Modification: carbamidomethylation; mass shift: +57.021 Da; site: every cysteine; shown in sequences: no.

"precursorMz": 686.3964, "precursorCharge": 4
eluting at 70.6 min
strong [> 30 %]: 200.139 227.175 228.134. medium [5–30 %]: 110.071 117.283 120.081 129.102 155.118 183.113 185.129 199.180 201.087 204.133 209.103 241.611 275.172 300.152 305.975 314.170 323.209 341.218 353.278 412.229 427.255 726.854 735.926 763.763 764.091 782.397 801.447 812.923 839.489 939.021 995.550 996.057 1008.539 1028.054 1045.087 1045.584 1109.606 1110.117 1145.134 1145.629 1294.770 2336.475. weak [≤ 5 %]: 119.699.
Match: NLLLAEVINIIKREDLLNNAAHAGK, 0.99
Mods: none; Formula: C121H208N36O36; Bonds covered: 12 of 24; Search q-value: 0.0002; Source protein: 4-aminobutyrate aminotransferase, mitochondrial (ABAT, P80404); Species: Homo sapiens; Measured neutral mass: 2741.556 Da; Order not shown by the fragments: N1-L2, N9-D15, N18-A21, G24-K25
Matched peaks: 204.133 [y2 +GK]; 275.172 [y3 +A]; 412.229 [y4 +H]; 782.397 [y8]; 1008.539 [y10 +LL]; 939.021 [y17++]; 995.550 [y18++ +I]; 1045.087 [y19++ +V]; 1109.606 [y20++ +E]; 1145.134 [y21++ +A]; 763.763 [y21+++]; 801.447 [y22+++ +L]; 228.134 [b2 +NL]; 341.218 [b3 +L]; 129.102 [y1-H2O]; 323.209 [b3-H2O]; 200.139 [a2]; 185.129 [int LA]; 199.180 [int LL-CO]; 201.087 [int AE]; 209.103 [int AH]; 227.175 [int LL]; 300.152 [int AEV]; 314.170 [int LAE]; 427.255 [int LLAE]; 110.071 [immonium H]; 764.091 [y21+++ M+1]; 1110.117 [y20++ M+1]; 1145.629 [y21++ M+1]

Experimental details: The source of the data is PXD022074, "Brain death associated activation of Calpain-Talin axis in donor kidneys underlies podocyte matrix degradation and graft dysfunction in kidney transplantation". Origin (species): Homo sapiens. Sample conditions: run type: fraction series; material: kidney cortex biopsy, pooled; fraction: gel slice 13. The peptides come from proteins digested with trypsin. The spectra were recorded on Q Exactive HF.